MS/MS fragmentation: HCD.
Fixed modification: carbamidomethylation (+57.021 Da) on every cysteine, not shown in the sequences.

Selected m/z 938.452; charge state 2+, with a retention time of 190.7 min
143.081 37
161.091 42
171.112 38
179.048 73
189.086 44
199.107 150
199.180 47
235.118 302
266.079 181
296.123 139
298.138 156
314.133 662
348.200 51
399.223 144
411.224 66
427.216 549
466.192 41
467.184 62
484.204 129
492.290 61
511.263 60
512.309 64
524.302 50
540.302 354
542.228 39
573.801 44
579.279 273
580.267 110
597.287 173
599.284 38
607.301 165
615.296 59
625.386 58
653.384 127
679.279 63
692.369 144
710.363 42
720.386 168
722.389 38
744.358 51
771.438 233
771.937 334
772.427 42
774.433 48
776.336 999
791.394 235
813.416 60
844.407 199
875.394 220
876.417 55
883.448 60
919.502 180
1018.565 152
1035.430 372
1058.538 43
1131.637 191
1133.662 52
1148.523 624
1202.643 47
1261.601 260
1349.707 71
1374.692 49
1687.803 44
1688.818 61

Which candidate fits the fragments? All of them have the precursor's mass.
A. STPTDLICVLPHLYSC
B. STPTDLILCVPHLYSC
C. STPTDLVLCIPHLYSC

B fits best. Counting the matched b and y ions gives 12 for A, 14 for B and 11 for C.

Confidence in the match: almost certain
Fragment assignments: 776.336 y6, 314.133 int PTD, 1148.523 y9, 427.216 int PTDL, 1035.430 y8, 540.302 int PTDLI, 1261.601 y10, 875.394 y7, 844.407 y14^2, 266.079 y2, 597.287 b6-H2O, 296.123 int PTD-H2O, 484.204 b5-H2O, 653.384 int PTDLIL, 179.048 y1, 679.279 y5, 1688.818 y14 M+1, 511.263 int PHLY, 615.296 b6, 348.200 int PHL, 1374.692 y11, 1687.803 y14, 189.086 b2, 161.091 a2, 710.363 b7-H2O, 542.228 y4